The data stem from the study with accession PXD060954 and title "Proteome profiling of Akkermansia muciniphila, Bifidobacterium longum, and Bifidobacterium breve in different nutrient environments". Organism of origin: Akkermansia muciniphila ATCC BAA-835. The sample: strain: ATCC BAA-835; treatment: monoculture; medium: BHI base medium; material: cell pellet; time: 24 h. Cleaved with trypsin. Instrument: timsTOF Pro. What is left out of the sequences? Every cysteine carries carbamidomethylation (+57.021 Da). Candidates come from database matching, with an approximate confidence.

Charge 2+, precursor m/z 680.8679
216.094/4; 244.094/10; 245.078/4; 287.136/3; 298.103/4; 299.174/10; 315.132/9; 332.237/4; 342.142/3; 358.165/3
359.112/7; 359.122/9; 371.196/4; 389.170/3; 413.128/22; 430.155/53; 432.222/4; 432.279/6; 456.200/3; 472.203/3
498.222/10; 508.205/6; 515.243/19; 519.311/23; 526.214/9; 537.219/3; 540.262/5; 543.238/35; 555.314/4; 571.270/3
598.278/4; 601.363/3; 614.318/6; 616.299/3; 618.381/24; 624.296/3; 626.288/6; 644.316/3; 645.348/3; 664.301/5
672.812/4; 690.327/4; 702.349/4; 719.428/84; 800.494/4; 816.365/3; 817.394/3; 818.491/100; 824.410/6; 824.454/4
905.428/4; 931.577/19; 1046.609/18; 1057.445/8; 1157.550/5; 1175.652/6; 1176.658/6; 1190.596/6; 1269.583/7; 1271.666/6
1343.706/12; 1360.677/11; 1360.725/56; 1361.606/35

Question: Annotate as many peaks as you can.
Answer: y4+ at 432.279; y5+ +S at 519.311; y6+ +V at 618.381; y7+ +T at 719.428; y8+ +V at 818.491; y9+ +I at 931.577; y10+ +D at 1046.609; y11+ +E at 1175.652; y12++ +N at 645.348; b3+ +ANE at 315.132; b4+ +D at 430.155; b5+ +I at 543.238; y8-H2O+ at 800.494; y12-H2O+ at 1271.666; b3-NH3+ at 298.103; b4-NH3+ at 413.128; b5-NH3+ at 526.214; b6-H2O+ at 624.296; b8-H2O+ at 824.410; a3+ at 287.136; a5+ at 515.243; prec+ at 1360.725; NE internal at 244.094; ED internal at 245.078; NEDI internal at 472.203; y11+ isotope at 1176.658

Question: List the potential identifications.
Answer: ANEDIVTVSTIAK (confidence 99%)

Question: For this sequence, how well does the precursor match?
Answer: Theory gives m/z 680.8696; the error is then -2.4 ppm.

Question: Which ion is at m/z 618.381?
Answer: The ion y6+ gives the peak at m/z 618.381; it corresponds to the last 6 residues (VSTIAK), charge 1+.

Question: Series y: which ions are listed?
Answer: y4, y5, y6, y7, y8, y9, y10, y11 and y12.